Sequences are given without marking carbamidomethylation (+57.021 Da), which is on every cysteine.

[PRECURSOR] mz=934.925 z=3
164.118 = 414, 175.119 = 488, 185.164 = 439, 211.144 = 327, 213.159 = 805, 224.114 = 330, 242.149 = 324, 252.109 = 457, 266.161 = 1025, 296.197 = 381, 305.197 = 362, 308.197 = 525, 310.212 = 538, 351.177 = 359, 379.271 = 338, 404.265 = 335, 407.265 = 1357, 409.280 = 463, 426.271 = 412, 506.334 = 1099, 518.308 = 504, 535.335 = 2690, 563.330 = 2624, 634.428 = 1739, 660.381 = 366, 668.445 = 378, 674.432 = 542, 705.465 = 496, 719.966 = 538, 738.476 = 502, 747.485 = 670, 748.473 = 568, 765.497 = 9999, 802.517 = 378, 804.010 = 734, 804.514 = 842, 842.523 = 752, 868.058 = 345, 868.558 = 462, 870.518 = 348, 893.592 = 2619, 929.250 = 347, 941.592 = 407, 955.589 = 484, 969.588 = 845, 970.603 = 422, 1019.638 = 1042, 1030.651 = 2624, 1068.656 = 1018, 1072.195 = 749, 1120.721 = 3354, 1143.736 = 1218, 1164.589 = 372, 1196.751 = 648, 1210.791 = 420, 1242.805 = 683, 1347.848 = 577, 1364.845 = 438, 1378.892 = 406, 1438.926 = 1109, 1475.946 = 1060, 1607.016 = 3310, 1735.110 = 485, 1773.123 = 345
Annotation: [(175.119, "y1 +R"), (668.445, "y6"), (765.497, "y7 +P"), (893.592, "y8 +K"), (1030.651, "y9 +H"), (1143.736, "y10 +L"), (1242.805, "y11 +V"), (1438.926, "y13 +PV"), (719.966, "y13++"), (1607.016, "y15 +PA"), (804.010, "y15++"), (1735.110, "y16 +K"), (868.058, "y16++"), (1072.195, "y20++"), (1120.721, "y21++ +P"), (213.159, "b2 +VL"), (426.271, "b4 +VN"), (563.330, "b5 +H"), (660.381, "b6 +P"), (870.518, "b8 +PL"), (969.588, "b9 +V"), (1068.656, "b10 +V"), (1196.751, "b11 +K"), (1364.845, "b13 +PA"), (1773.123, "b17"), (955.589, "b18++ +H"), (1019.638, "b19++ +K"), (748.473, "y7-NH3"), (185.164, "a2"), (535.335, "a5"), (842.523, "a8"), (941.592, "a9"), (929.250, "precursor-NH3+++"), (211.144, "PL internal"), (224.114, "NH-CO internal"), (252.109, "NH internal"), (266.161, "HK internal"), (296.197, "PVV internal"), (308.197, "PPL internal"), (310.212, "PLV internal"), (351.177, "VNH internal"), (407.265, "PPLV internal"), (409.280, "PLVV internal"), (506.334, "PPLVV internal"), (634.428, "PPLVVK internal"), (674.432, "PVVLHK internal"), (804.514, "y15++ iso1"), (868.558, "y16++ iso1")]
First choice: VLVNHPPLVVKPAPVVLHKPPAIVLR (prob. 0.99)
Modified residues: none
Chemical formula: C135H228N36O28
Backbone bonds with an ion: 16 of 25
Measured neutral mass: 2801.753 Da
Residues whose order the peaks leave open: V1-L2, V3-N4, P7-L8, P12-A13, P14-V15, P21-L25

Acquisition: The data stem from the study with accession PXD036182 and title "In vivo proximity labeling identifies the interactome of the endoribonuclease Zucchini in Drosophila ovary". The biological material was derived from Drosophila melanogaster. The sample: material: ovary; genotype: transgenic Zucchini-TurboID; treatment: bait: Zucchini-TurboID; extract: streptavidin-enriched biotinylated peptides. The sample was digested using trypsin. The measurements used Orbitrap Eclipse as the mass spectrometer and HCD for fragmentation.